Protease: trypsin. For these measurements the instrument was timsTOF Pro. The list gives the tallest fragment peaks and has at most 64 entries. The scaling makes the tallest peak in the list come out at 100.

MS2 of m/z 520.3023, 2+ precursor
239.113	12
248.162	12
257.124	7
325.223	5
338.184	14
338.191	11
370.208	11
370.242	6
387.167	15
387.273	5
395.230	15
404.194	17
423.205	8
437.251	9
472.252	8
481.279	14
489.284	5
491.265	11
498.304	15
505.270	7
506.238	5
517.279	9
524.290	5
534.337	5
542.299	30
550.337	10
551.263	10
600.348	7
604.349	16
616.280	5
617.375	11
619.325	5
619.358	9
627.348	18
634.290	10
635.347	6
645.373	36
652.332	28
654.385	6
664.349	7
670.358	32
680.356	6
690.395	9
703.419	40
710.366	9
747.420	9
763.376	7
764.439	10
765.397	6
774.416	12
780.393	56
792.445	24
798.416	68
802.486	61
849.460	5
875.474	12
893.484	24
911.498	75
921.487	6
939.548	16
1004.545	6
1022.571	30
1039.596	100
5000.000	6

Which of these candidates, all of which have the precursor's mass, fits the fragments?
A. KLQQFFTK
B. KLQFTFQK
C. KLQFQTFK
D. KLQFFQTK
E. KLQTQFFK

Candidate A, KLQQFFTK.

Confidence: 0.99
Peak labels: 1039.596 is precursor, 911.498 is y7, 798.416 is y6, 645.373 is b5, 670.358 is y5, 542.299 is y4, 792.445 is b6, 893.484 is b7, 404.194 is internal-QQF, 498.304 is b4, 395.230 is y3, 481.279 is b4-17, 248.162 is y2, 875.474 is b7-18, 370.208 is internal-LQQ, 617.375 is a5, 551.263 is internal-QQFF, 517.279 is internal-LQQF, 423.205 is internal-QFF, 257.124 is internal-QQ, 370.242 is b3, 524.290 is y4-18
Another precursor seems to contribute: THVVLC[+57.0215]ALK (2+, m/z 520.80): 239.113 is b2, 338.184 is b3, 437.251 is b4, 491.265 is y4, 550.337 is b5, 604.349 is y5, 703.419 is y6, 710.366 is b6, 802.486 is y7, 939.548 is y8